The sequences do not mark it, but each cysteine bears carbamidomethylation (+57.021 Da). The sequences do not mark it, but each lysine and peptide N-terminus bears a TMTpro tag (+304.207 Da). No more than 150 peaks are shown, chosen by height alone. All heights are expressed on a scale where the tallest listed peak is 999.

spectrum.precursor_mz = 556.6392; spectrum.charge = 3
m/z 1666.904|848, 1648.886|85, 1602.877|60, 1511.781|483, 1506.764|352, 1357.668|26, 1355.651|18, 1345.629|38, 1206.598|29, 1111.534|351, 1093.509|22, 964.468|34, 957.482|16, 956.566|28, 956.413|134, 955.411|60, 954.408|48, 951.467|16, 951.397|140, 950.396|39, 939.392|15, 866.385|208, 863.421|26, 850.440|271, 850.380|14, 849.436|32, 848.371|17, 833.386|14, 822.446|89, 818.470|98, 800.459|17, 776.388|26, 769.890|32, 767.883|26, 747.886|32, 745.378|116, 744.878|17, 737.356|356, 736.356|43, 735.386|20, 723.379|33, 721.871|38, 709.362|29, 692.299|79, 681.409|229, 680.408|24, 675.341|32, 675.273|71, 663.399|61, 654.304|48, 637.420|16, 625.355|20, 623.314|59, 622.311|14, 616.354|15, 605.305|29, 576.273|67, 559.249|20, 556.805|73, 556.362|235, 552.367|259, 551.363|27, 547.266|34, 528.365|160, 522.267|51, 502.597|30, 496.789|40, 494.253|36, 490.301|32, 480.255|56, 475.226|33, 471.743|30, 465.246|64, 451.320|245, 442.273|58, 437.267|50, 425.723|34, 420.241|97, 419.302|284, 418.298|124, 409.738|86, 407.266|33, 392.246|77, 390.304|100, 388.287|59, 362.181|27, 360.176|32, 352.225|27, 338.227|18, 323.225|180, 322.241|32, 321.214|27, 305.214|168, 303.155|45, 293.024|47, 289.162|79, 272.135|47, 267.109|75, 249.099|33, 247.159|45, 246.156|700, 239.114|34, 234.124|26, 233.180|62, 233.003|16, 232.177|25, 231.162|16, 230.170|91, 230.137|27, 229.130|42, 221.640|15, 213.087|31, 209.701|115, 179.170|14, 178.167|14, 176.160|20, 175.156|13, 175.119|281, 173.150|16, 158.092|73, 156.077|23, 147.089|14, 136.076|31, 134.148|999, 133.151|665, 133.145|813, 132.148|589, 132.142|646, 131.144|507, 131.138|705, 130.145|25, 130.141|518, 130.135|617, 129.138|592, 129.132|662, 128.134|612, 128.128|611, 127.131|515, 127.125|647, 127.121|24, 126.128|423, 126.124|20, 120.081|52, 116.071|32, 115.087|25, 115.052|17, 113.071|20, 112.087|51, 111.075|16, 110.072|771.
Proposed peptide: CGTNLHETK
Est. probability: 99%
Other contenders: none
Modified residues: only the fixed ones
Chemical formula: C58[13C]14H120N16[15N]4O22S
Theoretical neutral mass: 1666.8958 Da
Explained intensity: 62%
From protein: Complement factor H-related protein 5-like (LOC107326669, A0A9F5IWA7)
Observed mass: 1666.896 Da
Stretches of unproven order: none
Peaks accounted for: 110.07 [immonium H]; 111.08 [immonium H isotope]; 126.12 [tag reporter]; 126.13 [tag reporter]; 127.12 [tag reporter]; 127.13 [tag reporter]; 127.13 [tag reporter]; 128.13 [tag reporter]; 128.13 [tag reporter]; 129.13 [tag reporter]; 129.14 [tag reporter]; 130.14 [tag reporter]; 130.14 [tag reporter]; 130.15 [tag reporter]; 131.14 [tag reporter]; 131.14 [tag reporter]; 132.14 [tag reporter]; 132.15 [tag reporter]; 133.15 [tag reporter]; 133.15 [tag reporter]; 134.15 [tag reporter]; 305.21 [intact tag]; 409.74 [y4 2+]; 451.32 [y1]; 465.25 [b1]; 494.25 [b6 2+]; 522.27 [b2]; 552.37 [y2]; 605.31 [b3-H2O]; 623.31 [b3]; 663.40 [y3-H2O]; 681.41 [y3]; 709.36 [a4]; 737.36 [b4]; 800.46 [y4-H2O]; 818.47 [y4]; 822.45 [a5]; 850.44 [b5]

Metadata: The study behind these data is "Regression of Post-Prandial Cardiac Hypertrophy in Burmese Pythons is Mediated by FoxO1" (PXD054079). Origin (species): Python bivittatus. Sample details: material: heart ventricle tissue; mixed: pooled feeding timepoints (TMT multiplex). Proteins were cut into peptides with trypsin. MS used: Q Exactive HF-X. The software merged each recognised isotope cluster into one peak at charge 1.